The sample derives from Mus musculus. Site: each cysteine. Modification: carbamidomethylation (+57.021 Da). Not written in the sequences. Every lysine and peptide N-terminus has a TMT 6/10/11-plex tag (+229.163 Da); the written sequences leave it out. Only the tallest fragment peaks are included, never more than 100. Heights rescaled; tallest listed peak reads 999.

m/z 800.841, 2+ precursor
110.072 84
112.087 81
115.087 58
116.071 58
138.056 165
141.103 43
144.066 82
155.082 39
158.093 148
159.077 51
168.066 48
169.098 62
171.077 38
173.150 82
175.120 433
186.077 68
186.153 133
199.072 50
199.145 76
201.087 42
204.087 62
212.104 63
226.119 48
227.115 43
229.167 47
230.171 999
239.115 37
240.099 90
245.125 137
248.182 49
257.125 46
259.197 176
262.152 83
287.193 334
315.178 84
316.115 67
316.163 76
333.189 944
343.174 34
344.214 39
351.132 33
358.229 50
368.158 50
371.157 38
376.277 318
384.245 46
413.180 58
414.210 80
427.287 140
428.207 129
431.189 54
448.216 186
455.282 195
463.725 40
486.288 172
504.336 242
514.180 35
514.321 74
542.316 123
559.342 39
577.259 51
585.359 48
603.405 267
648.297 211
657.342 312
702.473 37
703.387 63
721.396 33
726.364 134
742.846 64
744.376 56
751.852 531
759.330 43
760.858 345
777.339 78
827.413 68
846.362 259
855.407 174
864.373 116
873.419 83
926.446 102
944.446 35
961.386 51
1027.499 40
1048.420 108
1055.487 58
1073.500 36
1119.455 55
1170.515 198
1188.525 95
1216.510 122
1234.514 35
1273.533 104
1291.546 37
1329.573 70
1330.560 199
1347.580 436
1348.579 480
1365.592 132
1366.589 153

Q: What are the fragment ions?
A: 175.12 = y1, 262.15 = y2, 333.19 = y3, 448.22 = y4, 577.26 = y5, 648.30 = y6, 777.34 = y7, 287.19 = b1, 384.25 = b2, 455.28 = b3, 542.32 = b4, 657.34 = b5, 158.09 = y1-NH3, 245.13 = y2-NH3, 315.18 = y3-H2O, 316.16 = y3-NH3, 431.19 = y4-NH3, 759.33 = y7-H2O, 846.36 = y8-H3PO4, 961.39 = y9-H3PO4, 1048.42 = y10-H3PO4, 1119.46 = y11-H3PO4, 1216.51 = y12-H3PO4, 726.36 = b6-H3PO4, 855.41 = b7-H3PO4, 926.45 = b8-H3PO4, 1055.49 = b9-H3PO4, 1170.52 = b10-H3PO4, 259.20 = a1, 427.29 = a3, 514.32 = a4, 751.85 = p-H3PO4++, 141.10 = internal PA-CO, 159.08 = internal AS, 169.10 = internal PA, 201.09 = internal EA, 316.12 = internal AED, 371.16 = internal PASD, 112.09 = imm R-NH3, 230.17 = intact tag

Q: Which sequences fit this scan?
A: GPASDS[Phospho]EAEDASR
Chance of being right: 0.99
Lower-ranked matches: none

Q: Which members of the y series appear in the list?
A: y1, y2, y3, y4, y5, y6 and y7.